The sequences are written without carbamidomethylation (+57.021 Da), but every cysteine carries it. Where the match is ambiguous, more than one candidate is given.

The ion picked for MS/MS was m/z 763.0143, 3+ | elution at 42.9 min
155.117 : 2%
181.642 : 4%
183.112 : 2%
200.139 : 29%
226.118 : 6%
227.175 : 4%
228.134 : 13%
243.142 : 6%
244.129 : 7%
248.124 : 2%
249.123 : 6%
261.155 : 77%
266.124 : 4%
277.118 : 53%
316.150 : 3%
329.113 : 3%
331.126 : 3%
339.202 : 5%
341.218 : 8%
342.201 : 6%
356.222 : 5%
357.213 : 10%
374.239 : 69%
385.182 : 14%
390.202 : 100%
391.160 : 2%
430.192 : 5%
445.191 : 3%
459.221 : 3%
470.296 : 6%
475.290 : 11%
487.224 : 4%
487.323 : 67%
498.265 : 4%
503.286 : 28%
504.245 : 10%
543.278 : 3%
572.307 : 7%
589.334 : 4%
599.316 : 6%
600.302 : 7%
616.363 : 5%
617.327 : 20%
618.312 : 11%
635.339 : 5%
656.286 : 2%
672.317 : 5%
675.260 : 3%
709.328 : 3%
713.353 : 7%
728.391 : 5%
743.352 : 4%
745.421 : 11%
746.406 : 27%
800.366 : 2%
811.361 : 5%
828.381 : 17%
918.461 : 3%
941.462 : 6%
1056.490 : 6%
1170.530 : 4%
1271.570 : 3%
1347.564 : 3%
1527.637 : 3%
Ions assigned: 248.124 (y_2 +QT) | 385.182 (y_3 +H) | 498.265 (y_4 +I) | 599.316 (y_5 +T) | 713.353 (y_6 +N) | 828.381 (y_7 +D) | 941.462 (y_8 +I) | 1056.490 (y_9 +D) | 1170.530 (y_10 +N) | 1271.570 (y_11 +T) | 228.134 (b_2 +NI) | 430.192 (b_4 +SD) | 543.278 (b_5 +L) | 672.317 (b_6 +E) | 743.352 (b_7 +A) | 800.366 (b_8 +G) | 811.361 (y_7-NH3) | 1527.637 (y_14-NH3) | 200.139 (a_2)
Candidate sequences: {"NISDLEAGTDTNDIDNTIHQT": 0.99}
PTMs: none
Mass error: -1.6 ppm
Bonds covered: 16 of 20
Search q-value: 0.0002
Source protein: Probable ATP-dependent permease (ADP1, P25371)
Residues: 657-677
Measured neutral mass: 2286.021 Da
Specificity: one end was not made by the enzyme

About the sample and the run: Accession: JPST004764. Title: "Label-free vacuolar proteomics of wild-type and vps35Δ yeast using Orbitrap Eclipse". The origin of the sample is Saccharomyces cerevisiae. The study asks which proteins, especially retromer cargoes, accumulate in the vacuole when the retromer subunit Vps35 is missing. Vacuoles were isolated from wild-type and vps35 deletion budding yeast grown to stationary phase and compared by label-free proteomics. Proteins were digested with trypsin. The measurements used Orbitrap Eclipse as the mass spectrometer and HCD for fragmentation.